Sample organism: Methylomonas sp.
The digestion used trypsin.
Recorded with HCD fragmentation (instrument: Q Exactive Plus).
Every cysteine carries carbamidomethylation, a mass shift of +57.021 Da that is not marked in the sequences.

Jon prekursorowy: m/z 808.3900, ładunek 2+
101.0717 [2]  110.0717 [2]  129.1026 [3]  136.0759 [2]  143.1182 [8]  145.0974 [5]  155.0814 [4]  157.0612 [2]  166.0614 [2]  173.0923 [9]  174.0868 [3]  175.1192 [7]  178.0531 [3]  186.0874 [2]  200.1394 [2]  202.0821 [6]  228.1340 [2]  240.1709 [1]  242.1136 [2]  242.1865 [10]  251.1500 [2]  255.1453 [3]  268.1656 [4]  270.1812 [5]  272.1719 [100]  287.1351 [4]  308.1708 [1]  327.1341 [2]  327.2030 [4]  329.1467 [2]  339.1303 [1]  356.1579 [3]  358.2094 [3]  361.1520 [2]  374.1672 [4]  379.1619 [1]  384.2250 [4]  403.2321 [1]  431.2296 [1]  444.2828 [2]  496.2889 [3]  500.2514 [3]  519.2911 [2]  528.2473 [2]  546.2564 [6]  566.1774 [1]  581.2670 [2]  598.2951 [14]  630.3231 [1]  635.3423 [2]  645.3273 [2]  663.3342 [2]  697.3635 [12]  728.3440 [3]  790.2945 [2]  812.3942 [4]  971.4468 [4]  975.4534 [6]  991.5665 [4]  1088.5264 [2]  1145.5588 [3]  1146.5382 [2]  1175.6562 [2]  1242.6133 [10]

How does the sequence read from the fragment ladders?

Precursor m/z = 808.3900, charge = 2+, neutral mass = 1614.765 Da.

y ladder from the C-terminus, baseline water + proton = 19.018:
y1 175.1192: +156.1014 = R
y2 272.1719: +97.0527 = P
y(n) 598.2951: +326.1232 = maybe Y + Y
y(n) 697.3635: +99.0684 = V
y(n) 812.3942: +115.0307 = D
y(n) 975.4534: +163.0592 = Y
y(n) 1145.5588: +170.1054 = a gap that could be A + V, or G + L/I
y(n) 1242.6133: +97.0545 = P
From the final y ion to the full peptide (MH+): 373.16 = an unread stretch

b ladder (N-terminus first), start = proton (1.007):
b2 173.0923: +172.0850 = a gap that could be A + T
b3 287.1351: +114.0428 = N
b4 374.1672: +87.0321 = S
b6 528.2473: +154.0801 = a gap that could be G + P

b 528.2473 plus y 1145.5588 differs from the neutral mass plus two protons by 57.03 = G
b 528.2473 plus y 975.4534 differs from the neutral mass plus two protons by 113.08 = L/I

The steps fix [gap 172.0850]NSPGLYDV[gap 326.1232]PR, where a mass stands for residues that they leave open. Leu and Ile weigh the same, so both are written L.

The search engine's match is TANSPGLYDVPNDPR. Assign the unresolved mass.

Gap 172.0850 -> TA (172.085)
Gap 326.1232 -> PND (326.123)
Peptide mass: 1614.764 Da (calculated).

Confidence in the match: very strong, 99%
Explained peaks: 175.1192 y1 | 272.1719 y2 | 598.2951 y5 | 697.3635 y6 | 812.3942 y7 | 975.4534 y8 | 1145.5588 y10 | 1242.6133 y11 | 173.0923 b2 | 287.1351 b3 | 374.1672 b4 | 528.2473 b6 | 255.1453 y2-17 | 581.2670 y5-17 | 155.0814 b2-18 | 356.1579 b4-18 | 145.0974 a2 | 174.0868 int. NS-28 | 186.0874 int. AN | 202.0821 int. NS | 242.1136 int. SPG | 268.1656 int. PGL | 431.2296 int. PGLY | 546.2564 int. PGLYD | 645.3273 int. PGLYDV | 136.0759 Y immonium